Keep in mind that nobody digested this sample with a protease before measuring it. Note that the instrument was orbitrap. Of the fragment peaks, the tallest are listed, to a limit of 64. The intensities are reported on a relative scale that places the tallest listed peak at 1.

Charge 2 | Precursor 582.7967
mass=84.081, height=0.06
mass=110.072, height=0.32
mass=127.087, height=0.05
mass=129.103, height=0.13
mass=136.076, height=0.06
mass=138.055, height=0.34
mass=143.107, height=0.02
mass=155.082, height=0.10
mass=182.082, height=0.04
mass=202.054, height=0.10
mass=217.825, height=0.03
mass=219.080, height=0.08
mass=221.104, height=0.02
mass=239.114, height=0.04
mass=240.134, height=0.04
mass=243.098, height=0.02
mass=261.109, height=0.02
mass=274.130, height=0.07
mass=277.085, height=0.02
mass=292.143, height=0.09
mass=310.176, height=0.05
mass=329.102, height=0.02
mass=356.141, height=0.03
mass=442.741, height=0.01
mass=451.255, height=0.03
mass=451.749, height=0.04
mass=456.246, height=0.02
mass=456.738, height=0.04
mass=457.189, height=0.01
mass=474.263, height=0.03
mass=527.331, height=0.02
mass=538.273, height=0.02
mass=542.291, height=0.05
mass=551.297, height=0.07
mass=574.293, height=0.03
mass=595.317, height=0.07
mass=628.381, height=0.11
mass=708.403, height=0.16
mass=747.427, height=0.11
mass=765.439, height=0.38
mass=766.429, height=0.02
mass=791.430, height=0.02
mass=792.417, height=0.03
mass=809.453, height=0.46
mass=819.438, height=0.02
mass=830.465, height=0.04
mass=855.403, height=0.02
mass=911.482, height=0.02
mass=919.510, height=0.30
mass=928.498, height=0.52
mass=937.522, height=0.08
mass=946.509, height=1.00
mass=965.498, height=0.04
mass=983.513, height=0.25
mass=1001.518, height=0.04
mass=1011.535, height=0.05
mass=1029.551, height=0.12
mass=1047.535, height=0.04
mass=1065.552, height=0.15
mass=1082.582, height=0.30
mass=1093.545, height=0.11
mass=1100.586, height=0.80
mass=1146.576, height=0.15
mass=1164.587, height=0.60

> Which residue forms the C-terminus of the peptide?
Tyrosine, written Y.

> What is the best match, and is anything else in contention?
AM(ox)HTLREKY 99%

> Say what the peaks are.
182.082 = y1+; 310.176 = y2+; 595.317 = y4+; 708.403 = y5+; 809.453 = y6+; 946.509 = y7+; 1093.545 = y8+; 219.080 = b2+; 356.141 = b3+; 457.189 = b4+; 855.403 = b7+; 983.513 = b8+; 791.430 = y6-H2O+; 792.417 = y6-NH3+; 928.498 = y7-H2O+; 1029.551 = y8-CH4SO+; 538.273 = y8-H2O++; 155.082 = b2-CH4SO+; 292.143 = b3-CH4SO+; 919.510 = b8-CH4SO+; 965.498 = b8-H2O+; 1164.587 = precursor+; 221.104 = HT-H2O internal; 239.114 = HT internal; 527.331 = LREK internal; 84.081 = imm(K-NH3); 110.072 = imm(H); 136.076 = imm(Y)